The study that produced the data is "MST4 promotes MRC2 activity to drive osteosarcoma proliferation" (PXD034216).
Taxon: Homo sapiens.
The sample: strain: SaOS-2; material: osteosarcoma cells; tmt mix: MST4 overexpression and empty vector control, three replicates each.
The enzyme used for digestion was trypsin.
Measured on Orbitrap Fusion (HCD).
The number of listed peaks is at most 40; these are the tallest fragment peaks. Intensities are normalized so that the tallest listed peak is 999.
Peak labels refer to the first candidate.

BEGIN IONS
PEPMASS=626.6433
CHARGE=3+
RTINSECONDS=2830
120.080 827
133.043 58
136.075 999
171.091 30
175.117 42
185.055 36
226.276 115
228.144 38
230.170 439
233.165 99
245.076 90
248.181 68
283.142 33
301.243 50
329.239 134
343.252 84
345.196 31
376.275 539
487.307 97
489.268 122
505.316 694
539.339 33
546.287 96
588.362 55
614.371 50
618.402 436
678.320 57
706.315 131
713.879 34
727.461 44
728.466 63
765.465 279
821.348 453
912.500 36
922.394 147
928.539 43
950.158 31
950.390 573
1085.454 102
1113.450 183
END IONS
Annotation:
376.275  y1
505.316  y2
618.402  y3
765.465  y4
928.539  y5
329.239  b1
489.268  b2
546.287  b3
706.315  b4
821.348  b5
950.390  b6
1113.450  b7
487.307  y2-H2O
301.243  a1
678.320  a4
922.394  a6
1085.454  a7
245.076  int DE
120.080  F immonium
133.043  C(cam) immonium
136.075  Y immonium
230.170  whole tag
Top hit: (tmt)-VC(cam)GC(cam)DEYFLEK(tmt), very high
Molecular formula: C77[13C]8H130N16[15N]2O25S2
Share of listed intensity explained: 88%
Backbone bonds with an ion: 10 of 10
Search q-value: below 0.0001
Protein's organism: Homo sapiens
Observed mass: 1876.908 Da
Stretches of unproven order: none